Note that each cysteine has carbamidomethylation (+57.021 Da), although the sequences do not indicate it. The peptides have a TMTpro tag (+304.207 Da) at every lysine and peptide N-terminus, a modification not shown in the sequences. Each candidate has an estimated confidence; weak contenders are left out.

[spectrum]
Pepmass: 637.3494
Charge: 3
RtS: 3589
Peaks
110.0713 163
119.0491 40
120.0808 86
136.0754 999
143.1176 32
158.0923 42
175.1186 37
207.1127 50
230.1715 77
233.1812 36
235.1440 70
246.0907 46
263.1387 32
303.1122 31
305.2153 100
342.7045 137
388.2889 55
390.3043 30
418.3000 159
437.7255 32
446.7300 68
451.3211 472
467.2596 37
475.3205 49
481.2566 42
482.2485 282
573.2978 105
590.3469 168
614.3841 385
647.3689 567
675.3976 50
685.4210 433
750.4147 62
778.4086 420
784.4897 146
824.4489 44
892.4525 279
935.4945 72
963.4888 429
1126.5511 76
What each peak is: 136.0754 -> imm. Y; 235.1440 -> int(YV-CO); 246.0907 -> int(MN); 263.1387 -> int(YV); 303.1122 -> int(GMN); 305.2153 -> tag ion; 390.3043 -> a1; 418.3000 -> b1; 451.3211 -> y1; 475.3205 -> b2; 590.3469 -> b3; 614.3841 -> y2; 647.3689 -> b4; 685.4210 -> y3; 750.4147 -> a5; 778.4086 -> b5; 784.4897 -> y4; 892.4525 -> b6; 935.4945 -> a7; 963.4888 -> b7; 1126.5511 -> b8
Likeliest peptide: IGDGMNAYVAYK (99%)
Mods: only the fixed ones
Theoretical neutral mass: 1909.0265 Da
Precursor mass error: -0.0 ppm
Bonds covered: 11 of 11
From protein: Sorting nexin-1 (SNX1, Q13596)
Species: Homo sapiens
Observed mass: 1909.026 Da
Residues whose order the peaks leave open: none

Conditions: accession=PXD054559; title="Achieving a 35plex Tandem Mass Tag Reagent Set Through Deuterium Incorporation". The sample is from Homo sapiens. Sample conditions: material: cells. Protein digestion was performed with trypsin. Ion dissociation was performed by HCD.